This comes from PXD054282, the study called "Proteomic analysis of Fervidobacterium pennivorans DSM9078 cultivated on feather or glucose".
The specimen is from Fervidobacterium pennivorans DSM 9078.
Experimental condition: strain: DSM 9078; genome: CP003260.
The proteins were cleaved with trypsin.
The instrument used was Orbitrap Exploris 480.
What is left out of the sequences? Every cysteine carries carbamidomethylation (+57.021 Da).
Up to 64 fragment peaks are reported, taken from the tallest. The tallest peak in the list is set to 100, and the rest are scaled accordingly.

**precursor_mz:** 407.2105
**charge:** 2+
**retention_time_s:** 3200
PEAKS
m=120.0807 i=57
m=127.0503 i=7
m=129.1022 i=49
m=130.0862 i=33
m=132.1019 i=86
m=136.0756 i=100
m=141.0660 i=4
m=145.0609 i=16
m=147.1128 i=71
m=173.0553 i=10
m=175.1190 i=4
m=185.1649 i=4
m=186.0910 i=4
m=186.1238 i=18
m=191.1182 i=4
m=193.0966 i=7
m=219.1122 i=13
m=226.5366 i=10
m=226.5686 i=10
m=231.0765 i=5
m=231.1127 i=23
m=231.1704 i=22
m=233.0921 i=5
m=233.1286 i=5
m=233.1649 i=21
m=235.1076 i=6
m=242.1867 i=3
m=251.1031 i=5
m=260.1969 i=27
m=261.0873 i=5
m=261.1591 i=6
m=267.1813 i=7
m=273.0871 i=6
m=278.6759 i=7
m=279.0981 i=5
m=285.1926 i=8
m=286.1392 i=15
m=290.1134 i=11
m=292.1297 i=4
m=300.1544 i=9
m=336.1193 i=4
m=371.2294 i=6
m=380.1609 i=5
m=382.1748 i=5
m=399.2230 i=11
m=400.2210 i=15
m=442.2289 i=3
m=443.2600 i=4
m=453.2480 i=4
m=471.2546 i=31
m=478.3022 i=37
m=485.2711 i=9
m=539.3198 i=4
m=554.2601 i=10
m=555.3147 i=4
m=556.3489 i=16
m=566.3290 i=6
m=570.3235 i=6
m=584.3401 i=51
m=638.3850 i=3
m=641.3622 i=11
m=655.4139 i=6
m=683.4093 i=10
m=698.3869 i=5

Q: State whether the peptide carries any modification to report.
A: Nope.

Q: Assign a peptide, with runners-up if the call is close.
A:
1. DGYAFIK - 0.95

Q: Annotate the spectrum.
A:
| m/z | ion |
|---|---|
| 120.08 | Imm-F |
| 129.10 | y1-H2O |
| 130.09 | y1-NH3 |
| 136.08 | Imm-Y |
| 145.06 | a2 |
| 147.11 | y1 |
| 173.06 | b2 |
| 242.19 | y2-H2O |
| 260.20 | y2 |
| 292.13 | internal GYA |
| 336.12 | b3 |
| 382.17 | internal YAF |
| 478.30 | y4 |
| 641.36 | y5 |
| 698.39 | y6 |

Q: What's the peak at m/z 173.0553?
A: The identity of the m/z 173.0553 peak is b2: the first 2 residues (DG), charge 1+.

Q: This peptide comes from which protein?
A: Beta-glucanase/beta-glucan synthetase (Ferpe_0450, H9UAP7), residues 92 to 98.

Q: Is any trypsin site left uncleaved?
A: Missed sites: 0.

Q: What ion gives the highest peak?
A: The m/z 136.0756 peak is Imm-Y, meaning the immonium ion of tyrosine.